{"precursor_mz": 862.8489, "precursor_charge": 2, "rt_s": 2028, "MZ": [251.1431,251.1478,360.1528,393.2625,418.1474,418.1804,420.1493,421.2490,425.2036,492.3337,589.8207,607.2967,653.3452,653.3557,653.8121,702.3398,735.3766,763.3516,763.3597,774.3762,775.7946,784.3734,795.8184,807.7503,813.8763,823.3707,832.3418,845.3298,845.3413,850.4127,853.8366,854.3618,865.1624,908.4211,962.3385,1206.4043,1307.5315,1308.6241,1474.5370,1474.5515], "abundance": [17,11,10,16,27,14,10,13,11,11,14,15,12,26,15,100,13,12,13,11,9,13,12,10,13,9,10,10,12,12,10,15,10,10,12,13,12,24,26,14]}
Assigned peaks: 418.1474 = y2, 962.3385 = y8, 1474.5515 = y12, 251.1478 = b2, 421.2490 = b4, 763.3516 = b6, 1307.5315 = b12, 775.7946 = b13^2+, 393.2625 = a4, 813.8763 = parent-98^2+, 853.8366 = parent-18^2+
Ranked matches:
* HIGLVY[Phospho]SGMGPDY[Phospho]R: 90%
Modified residues: phosphorylation on Y6 and phosphorylation on Y13 | Theoretical neutral mass: 1723.6831 Da | Error: +0.1 ppm | Source protein: Proteasome subunit alpha type-2 (PSMA2, P25787) | Position in protein: 71-84 | Species: Homo sapiens

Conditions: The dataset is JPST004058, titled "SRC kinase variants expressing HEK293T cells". The sample originates from Homo sapiens. The sample: strain: HEK293T; material: cell lysate; extract: TiO2 phosphopeptide enrichment. Enzyme used for proteolysis: trypsin.